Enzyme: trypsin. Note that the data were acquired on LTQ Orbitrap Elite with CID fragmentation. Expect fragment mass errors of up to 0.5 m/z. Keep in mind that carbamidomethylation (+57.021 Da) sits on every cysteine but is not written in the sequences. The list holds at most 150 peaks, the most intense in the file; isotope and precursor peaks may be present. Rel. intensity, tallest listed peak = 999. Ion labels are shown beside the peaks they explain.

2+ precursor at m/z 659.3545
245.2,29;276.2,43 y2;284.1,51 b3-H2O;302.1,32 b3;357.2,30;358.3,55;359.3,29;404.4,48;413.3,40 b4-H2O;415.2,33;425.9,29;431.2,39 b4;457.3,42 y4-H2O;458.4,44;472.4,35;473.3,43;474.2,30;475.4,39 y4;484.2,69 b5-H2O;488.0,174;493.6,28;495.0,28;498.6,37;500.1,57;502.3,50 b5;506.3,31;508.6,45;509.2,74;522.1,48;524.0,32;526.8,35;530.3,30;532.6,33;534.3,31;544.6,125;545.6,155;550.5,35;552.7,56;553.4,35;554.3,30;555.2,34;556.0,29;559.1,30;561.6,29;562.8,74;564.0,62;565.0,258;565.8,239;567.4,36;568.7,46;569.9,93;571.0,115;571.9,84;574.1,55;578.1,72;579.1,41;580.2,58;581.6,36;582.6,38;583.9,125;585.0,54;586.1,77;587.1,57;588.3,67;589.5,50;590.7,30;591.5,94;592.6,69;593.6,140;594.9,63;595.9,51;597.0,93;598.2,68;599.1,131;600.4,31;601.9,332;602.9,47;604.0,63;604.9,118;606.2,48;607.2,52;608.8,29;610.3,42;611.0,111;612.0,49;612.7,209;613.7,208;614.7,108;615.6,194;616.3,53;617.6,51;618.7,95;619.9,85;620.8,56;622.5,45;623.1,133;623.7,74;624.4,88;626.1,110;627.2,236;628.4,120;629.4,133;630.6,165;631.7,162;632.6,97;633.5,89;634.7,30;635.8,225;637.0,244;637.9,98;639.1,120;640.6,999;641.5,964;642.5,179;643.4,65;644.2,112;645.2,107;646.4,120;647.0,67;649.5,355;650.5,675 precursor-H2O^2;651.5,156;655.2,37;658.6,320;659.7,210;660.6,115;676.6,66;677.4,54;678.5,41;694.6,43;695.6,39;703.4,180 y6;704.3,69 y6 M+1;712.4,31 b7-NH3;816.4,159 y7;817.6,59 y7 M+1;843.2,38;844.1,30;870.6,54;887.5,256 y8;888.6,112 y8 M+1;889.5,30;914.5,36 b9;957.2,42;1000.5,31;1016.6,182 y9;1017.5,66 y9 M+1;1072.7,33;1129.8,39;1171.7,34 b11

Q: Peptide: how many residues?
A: Residues: 12.

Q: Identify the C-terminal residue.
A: Lysine, K.

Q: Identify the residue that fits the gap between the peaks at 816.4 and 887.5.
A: Measured gap 71.1 versus residue mass 71.0: a match to alanine (A).

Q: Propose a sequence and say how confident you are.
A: STIEAINNAKEK
Assignment confidence: 99%

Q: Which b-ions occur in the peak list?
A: b3, b4, b5, b9 and b11.